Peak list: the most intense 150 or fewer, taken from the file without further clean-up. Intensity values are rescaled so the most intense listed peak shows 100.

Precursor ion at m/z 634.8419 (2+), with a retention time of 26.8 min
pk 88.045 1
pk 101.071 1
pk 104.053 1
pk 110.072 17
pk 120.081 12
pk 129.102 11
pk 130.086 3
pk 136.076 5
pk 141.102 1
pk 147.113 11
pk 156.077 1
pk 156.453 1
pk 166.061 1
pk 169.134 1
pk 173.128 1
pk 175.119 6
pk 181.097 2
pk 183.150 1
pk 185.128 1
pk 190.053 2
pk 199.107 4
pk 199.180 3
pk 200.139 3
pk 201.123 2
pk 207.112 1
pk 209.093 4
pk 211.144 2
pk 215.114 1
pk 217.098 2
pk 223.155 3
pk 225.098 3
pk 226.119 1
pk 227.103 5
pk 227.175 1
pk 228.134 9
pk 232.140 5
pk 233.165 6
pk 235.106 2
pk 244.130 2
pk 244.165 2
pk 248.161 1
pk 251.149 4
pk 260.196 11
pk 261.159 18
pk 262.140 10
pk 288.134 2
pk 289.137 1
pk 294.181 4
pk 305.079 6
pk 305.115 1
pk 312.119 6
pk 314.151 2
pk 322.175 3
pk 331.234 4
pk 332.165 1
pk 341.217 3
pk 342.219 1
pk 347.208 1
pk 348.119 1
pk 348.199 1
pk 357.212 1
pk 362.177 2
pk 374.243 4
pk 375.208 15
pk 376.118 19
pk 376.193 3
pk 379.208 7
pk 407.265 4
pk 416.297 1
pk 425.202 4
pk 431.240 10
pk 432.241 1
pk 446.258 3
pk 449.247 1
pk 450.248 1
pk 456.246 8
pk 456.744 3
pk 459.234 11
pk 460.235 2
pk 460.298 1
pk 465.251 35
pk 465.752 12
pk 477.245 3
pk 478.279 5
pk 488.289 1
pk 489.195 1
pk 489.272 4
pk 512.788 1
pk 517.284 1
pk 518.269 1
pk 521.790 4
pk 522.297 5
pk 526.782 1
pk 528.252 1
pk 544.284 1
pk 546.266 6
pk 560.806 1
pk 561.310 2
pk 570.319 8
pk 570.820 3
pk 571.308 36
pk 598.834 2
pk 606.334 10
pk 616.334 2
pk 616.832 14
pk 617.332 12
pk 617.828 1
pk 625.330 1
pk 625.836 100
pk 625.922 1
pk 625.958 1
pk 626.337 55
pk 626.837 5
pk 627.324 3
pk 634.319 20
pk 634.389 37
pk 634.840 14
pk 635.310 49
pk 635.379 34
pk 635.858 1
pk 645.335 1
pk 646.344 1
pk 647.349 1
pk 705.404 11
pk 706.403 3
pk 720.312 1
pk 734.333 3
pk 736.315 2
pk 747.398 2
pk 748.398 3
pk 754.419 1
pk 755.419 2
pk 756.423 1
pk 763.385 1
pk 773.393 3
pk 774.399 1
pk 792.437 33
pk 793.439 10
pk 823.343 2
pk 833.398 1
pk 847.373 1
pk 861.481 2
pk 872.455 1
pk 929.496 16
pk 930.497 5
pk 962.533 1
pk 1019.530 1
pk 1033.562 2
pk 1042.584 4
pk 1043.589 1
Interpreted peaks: imm(Q) at 101.07, imm(H) at 110.07, imm(F) at 120.08, y1 at 175.12, int PI-CO at 183.15, a2 at 199.11, int VQ-CO at 200.14, b2-H2O at 209.09, int PI at 211.14, y2-NH3 at 215.11, int IH-CO at 223.16, int HS at 225.10, b2 at 227.10, int VQ at 228.13, y2 at 232.14, int IH at 251.15, b3-H2O at 322.18, y3-NH3 at 362.18, y3 at 379.21, a4 at 449.25, y8-H2O^2 at 456.25, y8-H2O^2+i at 456.74, b4-H2O at 459.23, b4-H2O+i at 460.24, y8^2 at 465.25, y8^2+i at 465.75, b4 at 477.25, y4 at 478.28, y9-H2O^2 at 512.79, y9^2 at 521.79, y9^2+i at 522.30, b5-H2O at 546.27, y10-H2O^2 at 561.31, y10^2 at 570.32, y10^2+i at 570.82, y5 at 606.33, precursor-H2O^2 at 625.84, precursor-H2O^2+i at 626.34, precursor-H2O^2+2i at 626.84, precursor^2 at 634.84, b6-H2O at 645.34, y6 at 705.40, y6+i at 706.40, b7-H2O at 773.39, b7-H2O+i at 774.40, y7 at 792.44, y7+i at 793.44, b8-H2O at 872.46, y8 at 929.50, y8+i at 930.50, b9-H2O at 1019.53, y9 at 1042.58, y9+i at 1043.59
Match: EPIHSVQVFGR (99%)
Molecular formula: C57H89N17O16
Backbone bonds with an ion: 10 of 10
Protein match: Small ribosomal subunit protein uS9 (PSYICH_LOCUS1641, A0A9P0G587)
Protein positions: 11-21
Protein's organism: Psylliodes chrysocephalus
Measured neutral mass: 1267.669 Da

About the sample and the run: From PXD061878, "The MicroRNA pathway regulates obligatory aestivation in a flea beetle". Sample species: Psylliodes chrysocephalus. Experimental condition: material: whole body, adult females (pool of 4). The digestion used trypsin. Fragmentation was carried out by HCD, with Q Exactive as the instrument.